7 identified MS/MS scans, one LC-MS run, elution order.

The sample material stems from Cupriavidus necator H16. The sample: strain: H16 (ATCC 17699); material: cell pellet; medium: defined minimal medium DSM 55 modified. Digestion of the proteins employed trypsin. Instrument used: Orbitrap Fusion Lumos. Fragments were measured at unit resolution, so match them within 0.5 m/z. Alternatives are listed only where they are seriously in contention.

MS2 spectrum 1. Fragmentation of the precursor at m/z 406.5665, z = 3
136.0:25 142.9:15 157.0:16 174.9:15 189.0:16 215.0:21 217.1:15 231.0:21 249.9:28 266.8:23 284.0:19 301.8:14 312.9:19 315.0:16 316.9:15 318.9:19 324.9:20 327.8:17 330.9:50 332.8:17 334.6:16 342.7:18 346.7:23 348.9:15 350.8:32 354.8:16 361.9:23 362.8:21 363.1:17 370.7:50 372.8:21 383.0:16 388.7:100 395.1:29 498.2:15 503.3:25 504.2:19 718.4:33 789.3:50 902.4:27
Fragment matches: y1 +R (174.9), y4 +TVK (503.3), y6 +SQ (718.4), y7 +A (789.3), y7²⁺ (395.1), y8 +L (902.4), y1-H2O (157.0), y6-H2O²⁺ (350.8)
Top candidate: VSELASQTVKR (very high)
Calculated monoisotopic mass: 1216.6776 Da
Intensity explained: 23%
Source protein: Aldehyde dehydrogenase family protein (H16_A1919, Q0KAF1)

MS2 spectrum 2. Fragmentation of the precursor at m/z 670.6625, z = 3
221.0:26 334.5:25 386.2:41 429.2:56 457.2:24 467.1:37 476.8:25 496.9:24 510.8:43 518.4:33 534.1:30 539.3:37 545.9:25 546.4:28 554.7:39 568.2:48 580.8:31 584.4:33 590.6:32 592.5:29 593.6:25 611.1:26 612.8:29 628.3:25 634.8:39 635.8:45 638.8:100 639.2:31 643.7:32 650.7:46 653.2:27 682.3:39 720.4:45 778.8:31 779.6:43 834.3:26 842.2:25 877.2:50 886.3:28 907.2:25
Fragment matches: y4 (429.2), y6 +YQ (720.4), y10²⁺ (612.8), y16²⁺ (886.3), b3 +THF (386.2), b4 +A (457.2), b2-H2O (221.0), b6-H2O (611.1)
Top candidate: THFADGGTFDQIYQPGKK (high)
Calculated monoisotopic mass: 2008.9643 Da
Intensity explained: 20%
Source protein: Sulfate-binding protein (cysP, Q0K9H7)

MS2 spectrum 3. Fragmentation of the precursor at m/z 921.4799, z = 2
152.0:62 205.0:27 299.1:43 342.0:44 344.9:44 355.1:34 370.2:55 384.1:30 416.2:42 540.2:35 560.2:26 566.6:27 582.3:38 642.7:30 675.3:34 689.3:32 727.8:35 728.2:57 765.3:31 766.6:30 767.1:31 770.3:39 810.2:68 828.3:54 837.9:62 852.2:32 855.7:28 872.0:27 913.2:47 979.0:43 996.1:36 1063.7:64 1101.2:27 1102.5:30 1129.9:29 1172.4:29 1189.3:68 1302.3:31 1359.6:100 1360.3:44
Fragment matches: y8 (855.7), y11 +NYG (1189.3), y12 +I (1302.3), y13 +G (1359.6), b4 (299.1), b5 +A (370.2), b7 +LG (540.2), b12 (1102.5), y11-NH3 (1172.4), prec-NH3²⁺ (913.2)
Top candidate: GAVAALGINYGDLGHQTGK (high)
Calculated monoisotopic mass: 1840.9432 Da
Intensity explained: 28%
Source protein: ABC transporter substrate-binding protein (H16_A1399, Q0KBT6)

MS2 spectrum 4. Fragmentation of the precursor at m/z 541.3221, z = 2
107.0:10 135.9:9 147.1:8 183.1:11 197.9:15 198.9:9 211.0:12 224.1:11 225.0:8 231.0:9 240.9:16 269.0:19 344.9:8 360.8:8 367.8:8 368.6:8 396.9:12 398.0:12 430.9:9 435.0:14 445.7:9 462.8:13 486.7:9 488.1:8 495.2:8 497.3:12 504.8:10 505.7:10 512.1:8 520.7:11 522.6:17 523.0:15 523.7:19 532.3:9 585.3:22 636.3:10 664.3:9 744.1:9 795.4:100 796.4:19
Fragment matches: y4 (488.1), y5 +P (585.3), y7 +PL (795.4), b6 (497.3), b3-H2O (197.9), b4-H2O (269.0), prec-H2O²⁺ (532.3), y7 iso1 (796.4)
Top candidate: GASAPLPSLLR (high)
Calculated monoisotopic mass: 1080.6291 Da
Intensity explained: 38%
Source protein: Aminopeptidase N (pepN, Q0KCX9)

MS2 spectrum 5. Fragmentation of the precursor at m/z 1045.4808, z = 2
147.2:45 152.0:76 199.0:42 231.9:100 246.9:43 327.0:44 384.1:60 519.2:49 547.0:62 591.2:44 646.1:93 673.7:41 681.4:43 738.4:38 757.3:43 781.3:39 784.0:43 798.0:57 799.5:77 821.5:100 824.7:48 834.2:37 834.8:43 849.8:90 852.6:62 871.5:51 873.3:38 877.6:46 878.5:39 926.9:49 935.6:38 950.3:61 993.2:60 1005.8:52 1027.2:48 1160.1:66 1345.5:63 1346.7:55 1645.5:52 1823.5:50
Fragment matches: y4 (519.2), y12 (1345.5), b2 +[Gln->pyro-Glu]-QS (199.0), b3 +Q (327.0), b4 +G (384.1), b5 +Y (547.0), b6 +V (646.1), y12 iso1 (1346.7)
Top candidate: [Gln->pyro-Glu]-QSQGYVVPEAFTHGSSEQR (high)
Calculated monoisotopic mass: 2088.9501 Da
Intensity explained: 21%
Source protein: Metalloprotease (H16_A3603, Q0K5R0)

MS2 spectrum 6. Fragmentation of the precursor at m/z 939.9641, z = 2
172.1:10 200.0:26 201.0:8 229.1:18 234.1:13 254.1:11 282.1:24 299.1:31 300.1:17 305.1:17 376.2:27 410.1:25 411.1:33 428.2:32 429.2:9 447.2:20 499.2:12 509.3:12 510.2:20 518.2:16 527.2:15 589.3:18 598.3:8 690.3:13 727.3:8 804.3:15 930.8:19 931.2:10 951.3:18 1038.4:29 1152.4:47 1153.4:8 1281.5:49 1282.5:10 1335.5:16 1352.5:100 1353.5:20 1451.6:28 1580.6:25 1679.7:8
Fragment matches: y2 +SK (234.1), y3 +A (305.1), y4 +A (376.2), y5 +A (447.2), y6 +A (518.2), y7 +A (589.3), y8 +T (690.3), y9 +N (804.3), y10 +F (951.3), y11 +S (1038.4), y12 +N (1152.4), y13 +E (1281.5), y14 +A (1352.5), y15 +V (1451.6), y16 +E (1580.6), y17 +V (1679.7), b2 +QA (200.0), b3 +V (299.1), b4 +E (428.2), b5 +V (527.2), b6 +A (598.3), b7 +E (727.3), y14-NH3 (1335.5), b3-NH3 (282.1), b4-H2O (410.1), b4-NH3 (411.1), b5-H2O (509.3), b5-NH3 (510.2), a2 (172.1), a5 (499.2), prec-H2O²⁺ (930.8), y12 iso1 (1153.4), y13 iso1 (1282.5), y14 iso1 (1353.5)
Top candidate: QAVEVAENSFNTAAAAASK (very high)
Calculated monoisotopic mass: 1877.9119 Da
Intensity explained: 91%
Source protein: Phasin (phaP2, Q7WXD2)

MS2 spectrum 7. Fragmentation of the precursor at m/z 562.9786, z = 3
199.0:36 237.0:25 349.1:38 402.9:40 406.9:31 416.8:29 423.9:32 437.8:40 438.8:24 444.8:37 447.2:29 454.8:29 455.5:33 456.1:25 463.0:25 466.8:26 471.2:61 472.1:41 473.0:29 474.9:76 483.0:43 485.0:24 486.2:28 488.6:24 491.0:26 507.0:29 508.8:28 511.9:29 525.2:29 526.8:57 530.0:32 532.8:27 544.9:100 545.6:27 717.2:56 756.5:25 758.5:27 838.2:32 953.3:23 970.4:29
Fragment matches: y7 (758.5), y8²⁺ +D (437.8), y9 +P (970.4), y9²⁺ (486.2), b5 (471.2), b7 +M[Oxidation]V (717.2), b9-H2O²⁺ (456.1)
Top candidate: RSAGVM[Oxidation]VPDVATLVQK (high)
Calculated monoisotopic mass: 1685.9134 Da
Intensity explained: 19%
Source protein: Electron transfer flavoprotein subunit beta (fixA, Q0KDG0)